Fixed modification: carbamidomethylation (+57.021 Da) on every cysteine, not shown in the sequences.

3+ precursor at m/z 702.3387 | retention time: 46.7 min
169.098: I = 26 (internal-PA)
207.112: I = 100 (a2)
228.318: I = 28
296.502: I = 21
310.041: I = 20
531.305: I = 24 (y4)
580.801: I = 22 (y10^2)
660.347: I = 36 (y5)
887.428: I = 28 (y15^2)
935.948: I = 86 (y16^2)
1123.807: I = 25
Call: SFPAYESYKESGVEWLGR, fairly confident
Molecular formula: C97H137N23O30
Calculated monoisotopic mass: 2103.9902 Da
Error: +1.9 ppm
Share of listed intensity explained: 77%
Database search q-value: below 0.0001
Source protein: Type I restriction-modification system specificity subunit (CCNA_00657, A0A0H3C7H7)
Residues: 2-19
Taxon: Caulobacter vibrioides
Observed mass: 2103.994 Da
Stretches of unproven order: S1-F2, A4-Y8, K9-V13, W15-R18

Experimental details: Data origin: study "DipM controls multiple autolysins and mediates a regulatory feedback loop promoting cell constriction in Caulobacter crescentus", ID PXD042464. Origin (species): Caulobacter vibrioides. Sample conditions: strain: NA1000 derivative; material: cells; extract: anti-FLAG co-immunoprecipitation after formaldehyde crosslinking. The peptides come from proteins digested with trypsin. Mass spectrometer Q Exactive Plus, fragmentation HCD.